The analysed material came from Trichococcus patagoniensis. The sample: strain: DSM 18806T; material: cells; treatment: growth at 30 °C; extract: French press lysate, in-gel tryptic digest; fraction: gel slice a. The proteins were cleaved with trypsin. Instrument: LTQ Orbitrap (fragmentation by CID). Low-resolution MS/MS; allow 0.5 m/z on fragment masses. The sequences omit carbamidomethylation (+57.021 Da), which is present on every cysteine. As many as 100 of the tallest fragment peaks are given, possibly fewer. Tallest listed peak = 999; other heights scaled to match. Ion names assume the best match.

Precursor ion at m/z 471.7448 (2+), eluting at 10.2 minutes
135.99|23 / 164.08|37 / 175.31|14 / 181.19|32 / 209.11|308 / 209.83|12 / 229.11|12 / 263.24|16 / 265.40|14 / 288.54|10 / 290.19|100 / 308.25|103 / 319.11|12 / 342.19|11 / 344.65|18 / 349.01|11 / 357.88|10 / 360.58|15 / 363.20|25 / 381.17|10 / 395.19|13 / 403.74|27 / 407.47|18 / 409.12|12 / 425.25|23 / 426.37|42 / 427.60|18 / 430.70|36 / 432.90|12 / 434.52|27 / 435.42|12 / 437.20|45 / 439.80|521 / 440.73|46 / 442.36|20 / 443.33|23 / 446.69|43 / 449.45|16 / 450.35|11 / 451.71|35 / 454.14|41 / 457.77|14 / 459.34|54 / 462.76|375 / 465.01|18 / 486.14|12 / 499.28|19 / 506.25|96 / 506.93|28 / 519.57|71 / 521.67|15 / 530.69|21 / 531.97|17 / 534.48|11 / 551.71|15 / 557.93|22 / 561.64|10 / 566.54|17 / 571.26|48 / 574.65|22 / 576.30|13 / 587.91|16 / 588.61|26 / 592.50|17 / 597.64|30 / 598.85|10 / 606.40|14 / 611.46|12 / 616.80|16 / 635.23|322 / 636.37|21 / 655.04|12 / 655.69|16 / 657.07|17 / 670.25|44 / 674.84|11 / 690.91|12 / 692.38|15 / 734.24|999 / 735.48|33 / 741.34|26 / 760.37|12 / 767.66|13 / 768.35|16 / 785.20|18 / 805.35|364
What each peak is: 506.25 is y(4), 635.23 is y(5), 734.24 is y(6), 805.35 is y(7), 209.11 is b(2), 308.25 is b(3), 437.20 is b(4), 290.19 is b(3)-H2O, 181.19 is a(2), 462.76 is precursor-H2O^2, 636.37 is y(5) 13C
Top candidate: HAVEAM[Oxidation]IR [secure]
Molecular formula: C39H67N13O12S
Monoisotopic mass: 941.4753 Da
Error: -0.3 ppm
Explained intensity: 57%
From protein: Aconitate hydratase (C8U37_101223, A0A2T5IRD3)
Protein's organism: Trichococcus patagoniensis
Observed mass: 941.475 Da
Residues whose order the peaks leave open: A5-R8